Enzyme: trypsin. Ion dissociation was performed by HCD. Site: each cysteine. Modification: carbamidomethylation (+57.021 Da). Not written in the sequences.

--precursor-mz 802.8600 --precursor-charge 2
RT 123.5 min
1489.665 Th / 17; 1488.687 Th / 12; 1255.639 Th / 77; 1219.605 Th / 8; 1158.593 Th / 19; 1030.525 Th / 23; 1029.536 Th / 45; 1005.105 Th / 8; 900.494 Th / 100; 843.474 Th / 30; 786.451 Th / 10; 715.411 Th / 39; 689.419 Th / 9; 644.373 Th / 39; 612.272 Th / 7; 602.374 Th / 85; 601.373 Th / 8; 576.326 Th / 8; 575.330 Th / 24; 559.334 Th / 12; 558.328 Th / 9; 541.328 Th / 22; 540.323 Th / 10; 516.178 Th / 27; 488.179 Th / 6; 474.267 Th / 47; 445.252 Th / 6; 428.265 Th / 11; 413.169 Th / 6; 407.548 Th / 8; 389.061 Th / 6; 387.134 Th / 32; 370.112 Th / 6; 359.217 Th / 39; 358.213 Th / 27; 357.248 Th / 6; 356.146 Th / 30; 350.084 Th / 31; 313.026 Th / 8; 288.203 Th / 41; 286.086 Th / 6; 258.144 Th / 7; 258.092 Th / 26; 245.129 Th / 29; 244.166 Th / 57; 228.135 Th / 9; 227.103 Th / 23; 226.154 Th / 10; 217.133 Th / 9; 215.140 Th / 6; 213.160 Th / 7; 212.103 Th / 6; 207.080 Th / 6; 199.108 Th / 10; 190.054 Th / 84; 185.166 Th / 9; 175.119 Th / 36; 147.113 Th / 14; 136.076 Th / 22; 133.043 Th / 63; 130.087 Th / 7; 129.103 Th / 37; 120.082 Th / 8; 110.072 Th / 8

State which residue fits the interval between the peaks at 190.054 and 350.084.
Spacing 160.030 -> cysteine (C) with carbamidomethylation, residue mass 160.031.

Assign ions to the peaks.
175.119 y1 +R, 288.203 y2 +L, 474.267 y4 +GE, 644.373 y6 +GL, 715.411 y7 +A, 358.213 y7++, 786.451 y8 +A, 843.474 y9 +G, 900.494 y10 +G, 1029.536 y11 +E, 1158.593 y12 +E, 1255.639 y13 +P, 190.054 b1 +[Acetyl]-M[Oxidation], 350.084 b2 +C, 286.086 b2-CH4SO, 199.108 internal PE-CO, 227.103 internal PE, 228.135 internal GLG, 258.092 internal CP, 356.146 internal PEE, 387.134 internal CPE, 413.169 internal PEEG, 516.178 internal CPEE, 133.043 immonium C(cam)

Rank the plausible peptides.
{"[Acetyl]-M[Oxidation]CPEEGGAAGLGELR": 0.99}